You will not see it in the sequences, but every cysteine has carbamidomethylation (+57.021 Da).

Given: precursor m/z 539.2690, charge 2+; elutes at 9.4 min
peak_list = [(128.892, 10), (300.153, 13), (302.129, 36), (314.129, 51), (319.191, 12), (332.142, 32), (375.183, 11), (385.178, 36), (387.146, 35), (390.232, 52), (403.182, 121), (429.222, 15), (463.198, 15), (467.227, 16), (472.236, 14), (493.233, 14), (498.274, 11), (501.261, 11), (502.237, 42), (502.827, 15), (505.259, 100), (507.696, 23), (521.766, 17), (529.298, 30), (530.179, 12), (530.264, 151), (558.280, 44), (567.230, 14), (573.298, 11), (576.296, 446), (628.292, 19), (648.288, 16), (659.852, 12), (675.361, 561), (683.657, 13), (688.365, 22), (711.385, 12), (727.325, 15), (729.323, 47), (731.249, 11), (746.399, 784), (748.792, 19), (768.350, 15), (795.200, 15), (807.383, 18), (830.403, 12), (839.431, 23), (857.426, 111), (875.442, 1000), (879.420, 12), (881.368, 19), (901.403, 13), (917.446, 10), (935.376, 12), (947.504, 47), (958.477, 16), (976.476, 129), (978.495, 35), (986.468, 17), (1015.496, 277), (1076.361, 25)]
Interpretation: TTEAVADAATK, probability 99%
Monoisotopic mass: 1076.5350 Da
Share of listed intensity explained: 78%
Bonds covered: 9 of 10
Precursor neutral mass: 1076.523 Da
Residues whose order the peaks leave open: T10-K11
Marked peaks:
319.19  y(3)+
390.23  y(4)+
505.26  y(5)+
576.30  y(6)+
675.36  y(7)+
746.40  y(8)+
875.44  y(9)+
976.48  y(10)+
332.14  b(3)+
403.18  b(4)+
573.30  b(6)+
830.40  b(9)+
558.28  y(6)-H2O+
857.43  y(9)-H2O+
429.22  y(9)-H2O++
958.48  y(10)-H2O+
314.13  b(3)-H2O+
385.18  b(4)-H2O+
375.18  a(4)+
530.26  precursor-H2O++
300.15  int EAV

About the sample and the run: Taxon: Periconia digitata. Proteomic data were generated to support genome annotation of the fungus Periconia digitata, grown in several liquid media. Mycelium proteins were extracted sequentially with different buffers and analysed by LC-MS/MS. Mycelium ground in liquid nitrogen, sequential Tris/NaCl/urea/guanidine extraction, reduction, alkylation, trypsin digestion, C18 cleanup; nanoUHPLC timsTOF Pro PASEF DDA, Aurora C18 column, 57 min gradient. Experimental condition: strain: Y3 (CNCM I-4278); material: mycelium. For digestion, trypsin was used. Run on timsTOF Pro.